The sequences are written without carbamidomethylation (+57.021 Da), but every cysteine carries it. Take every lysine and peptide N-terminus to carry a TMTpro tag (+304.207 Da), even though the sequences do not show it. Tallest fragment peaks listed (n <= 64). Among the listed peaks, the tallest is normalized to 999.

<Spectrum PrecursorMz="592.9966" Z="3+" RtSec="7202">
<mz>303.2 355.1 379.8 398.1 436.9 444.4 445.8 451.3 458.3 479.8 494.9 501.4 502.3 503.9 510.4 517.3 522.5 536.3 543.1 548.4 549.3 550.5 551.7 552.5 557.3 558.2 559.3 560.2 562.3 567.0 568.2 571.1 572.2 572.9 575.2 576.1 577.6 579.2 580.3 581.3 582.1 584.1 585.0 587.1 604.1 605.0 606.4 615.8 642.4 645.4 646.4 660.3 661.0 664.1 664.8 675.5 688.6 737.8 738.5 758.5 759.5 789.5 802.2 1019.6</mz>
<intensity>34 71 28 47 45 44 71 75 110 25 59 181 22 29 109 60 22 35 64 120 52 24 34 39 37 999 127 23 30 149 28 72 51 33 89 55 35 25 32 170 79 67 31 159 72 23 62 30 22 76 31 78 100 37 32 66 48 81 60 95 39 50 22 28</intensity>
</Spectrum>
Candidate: LGSINTELQDVQR
Certainty: 0.90
Calculated mass: 1775.9702 Da | Intensity explained: 49% | Cleavages seen: 8 of 12 | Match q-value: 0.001 | Termini: one end was not made by the enzyme
Fragment annotation: 303.2 is y2 | 379.8 is y6++ | 444.4 is y7++ | 494.9 is y8++ | 501.4 is b7-H2O++ | 510.4 is b7++ | 517.3 is y4 | 558.2 is b8-H2O++ | 562.3 is b3 | 567.0 is b8++ | 587.1 is p-H2O+++ | 645.4 is y5 | 646.4 is y5 13C | 675.5 is b4 | 737.8 is b11++ | 758.5 is y6 | 759.5 is y6 13C | 789.5 is b5 | 1019.6 is b7

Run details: The sample is from Homo sapiens. The sample: strain: HEK293A; material: cells; extract: streptavidin pulldown of biotinylated proteins; multiplexed conditions: Galphaq(Q209L)-TurboID, Galphaq(wild type)-TurboID, TurboID-CaaX control. Proteolytic enzyme: trypsin. Spectra from Orbitrap Fusion, fragmentation method CID. Low-resolution MS/MS; allow 0.5 m/z on fragment masses.